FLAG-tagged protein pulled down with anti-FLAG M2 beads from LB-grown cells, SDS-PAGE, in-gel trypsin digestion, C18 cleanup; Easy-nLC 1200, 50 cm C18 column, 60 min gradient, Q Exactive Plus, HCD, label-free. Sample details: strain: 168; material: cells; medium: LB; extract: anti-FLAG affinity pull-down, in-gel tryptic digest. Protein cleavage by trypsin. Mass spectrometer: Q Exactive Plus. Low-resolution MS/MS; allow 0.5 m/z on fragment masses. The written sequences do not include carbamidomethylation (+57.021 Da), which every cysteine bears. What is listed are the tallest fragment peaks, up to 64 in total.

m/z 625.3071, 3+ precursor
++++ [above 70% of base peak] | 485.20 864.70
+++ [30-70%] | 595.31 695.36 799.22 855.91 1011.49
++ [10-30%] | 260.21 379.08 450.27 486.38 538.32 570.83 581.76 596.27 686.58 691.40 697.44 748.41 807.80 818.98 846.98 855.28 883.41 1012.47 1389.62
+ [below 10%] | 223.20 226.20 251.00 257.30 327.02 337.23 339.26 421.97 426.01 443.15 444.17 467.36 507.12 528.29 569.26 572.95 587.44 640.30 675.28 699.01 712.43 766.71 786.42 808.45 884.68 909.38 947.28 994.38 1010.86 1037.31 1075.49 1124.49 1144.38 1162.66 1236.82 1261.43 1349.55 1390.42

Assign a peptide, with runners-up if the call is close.
SYQPQSQQQSVQPQLQ
Chance of being right: 99%

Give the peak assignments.
  864.70 b15++
  485.20 y4
  595.31 y5-H2O
  799.22 y7
  695.36 b12++
  855.28 b15-H2O++
  379.08 b3
  596.27 y5-H2O isotope
  686.58 b12-H2O++
  1389.62 b12
  486.38 y4 isotope
  581.76 b10++
  538.32 b9++
  807.80 b14++
  260.21 y2
  691.40 b6
  572.95 b10-H2O++
  712.43 y6
  1144.38 b10-H2O
  947.28 b8
  909.38 y8-H2O
  1075.49 b9
  251.00 b2
  1261.43 b11

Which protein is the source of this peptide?
Repressor Rok (rok, O34857), residues 75 to 90.